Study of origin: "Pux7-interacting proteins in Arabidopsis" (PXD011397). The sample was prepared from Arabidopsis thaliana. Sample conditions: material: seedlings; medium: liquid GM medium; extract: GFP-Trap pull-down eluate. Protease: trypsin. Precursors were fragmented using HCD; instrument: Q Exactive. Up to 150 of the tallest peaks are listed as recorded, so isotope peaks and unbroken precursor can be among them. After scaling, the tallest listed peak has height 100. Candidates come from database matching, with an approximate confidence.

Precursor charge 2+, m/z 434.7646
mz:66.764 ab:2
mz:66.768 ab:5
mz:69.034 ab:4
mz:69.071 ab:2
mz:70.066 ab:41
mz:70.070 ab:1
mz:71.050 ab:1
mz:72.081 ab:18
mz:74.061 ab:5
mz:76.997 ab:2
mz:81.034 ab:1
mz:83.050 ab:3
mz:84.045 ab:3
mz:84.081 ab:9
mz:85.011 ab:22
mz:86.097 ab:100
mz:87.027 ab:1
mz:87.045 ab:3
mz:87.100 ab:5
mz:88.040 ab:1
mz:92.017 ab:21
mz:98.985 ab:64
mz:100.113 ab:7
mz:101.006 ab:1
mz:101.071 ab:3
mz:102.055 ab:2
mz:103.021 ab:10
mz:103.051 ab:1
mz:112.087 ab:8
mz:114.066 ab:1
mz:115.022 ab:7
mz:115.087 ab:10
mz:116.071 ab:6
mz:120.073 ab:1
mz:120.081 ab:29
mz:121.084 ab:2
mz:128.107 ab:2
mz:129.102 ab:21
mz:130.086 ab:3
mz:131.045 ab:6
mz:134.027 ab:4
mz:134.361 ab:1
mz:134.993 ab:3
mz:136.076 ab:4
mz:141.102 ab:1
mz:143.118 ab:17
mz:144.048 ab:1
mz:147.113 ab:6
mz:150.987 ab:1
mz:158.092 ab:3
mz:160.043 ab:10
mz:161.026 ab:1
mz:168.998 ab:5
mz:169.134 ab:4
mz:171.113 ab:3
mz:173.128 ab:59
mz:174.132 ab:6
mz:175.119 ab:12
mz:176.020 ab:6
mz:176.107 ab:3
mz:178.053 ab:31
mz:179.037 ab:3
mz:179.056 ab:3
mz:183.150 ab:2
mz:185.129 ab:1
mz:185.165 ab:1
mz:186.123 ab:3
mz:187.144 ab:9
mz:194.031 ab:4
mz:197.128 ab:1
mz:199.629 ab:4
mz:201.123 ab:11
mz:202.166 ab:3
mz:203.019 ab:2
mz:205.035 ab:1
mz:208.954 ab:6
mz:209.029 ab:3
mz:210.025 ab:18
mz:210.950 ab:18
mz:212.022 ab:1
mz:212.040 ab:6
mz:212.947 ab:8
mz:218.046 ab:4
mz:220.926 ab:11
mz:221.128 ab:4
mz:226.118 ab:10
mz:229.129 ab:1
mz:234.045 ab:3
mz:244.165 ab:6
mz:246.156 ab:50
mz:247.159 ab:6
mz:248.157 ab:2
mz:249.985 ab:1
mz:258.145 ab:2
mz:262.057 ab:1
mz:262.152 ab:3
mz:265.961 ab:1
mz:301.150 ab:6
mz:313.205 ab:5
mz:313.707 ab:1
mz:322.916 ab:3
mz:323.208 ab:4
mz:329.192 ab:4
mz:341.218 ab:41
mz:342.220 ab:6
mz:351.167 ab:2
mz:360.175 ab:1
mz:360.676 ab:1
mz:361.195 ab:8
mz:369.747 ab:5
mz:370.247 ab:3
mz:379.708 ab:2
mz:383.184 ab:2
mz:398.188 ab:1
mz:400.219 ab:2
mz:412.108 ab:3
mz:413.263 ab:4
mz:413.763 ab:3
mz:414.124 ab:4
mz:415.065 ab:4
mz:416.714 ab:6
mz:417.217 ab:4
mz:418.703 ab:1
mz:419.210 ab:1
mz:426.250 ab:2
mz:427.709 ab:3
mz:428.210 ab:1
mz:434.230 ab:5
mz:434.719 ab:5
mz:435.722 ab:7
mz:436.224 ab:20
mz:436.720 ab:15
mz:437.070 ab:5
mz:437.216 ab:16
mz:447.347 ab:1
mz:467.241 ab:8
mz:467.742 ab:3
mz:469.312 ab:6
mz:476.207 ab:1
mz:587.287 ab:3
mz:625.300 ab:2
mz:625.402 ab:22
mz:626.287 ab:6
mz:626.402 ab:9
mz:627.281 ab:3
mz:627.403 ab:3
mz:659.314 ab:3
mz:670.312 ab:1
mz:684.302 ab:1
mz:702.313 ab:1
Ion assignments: 70.066 imm P, 72.081 imm V, 84.081 imm K-17, 86.097 imm L/I, 87.100 imm L/I isotope, 103.051 a1, 129.102 y1-18, 130.086 y1-17, 131.045 b1, 147.113 y1, 226.118 b2-18, 244.165 y2, 301.150 b3, 313.205 y6^2+, 313.707 y6^2+ isotope, 323.208 y3-18, 341.218 y3, 342.220 y3 isotope, 369.747 y7^2+, 370.247 y7^2+ isotope, 400.219 b4, 426.250 parent-17^2+, 469.312 y4, 625.402 y6, 626.402 y6 isotope, 627.403 y6 2nd isotope
Candidate: (carb)-SIGVKPPK (0.75)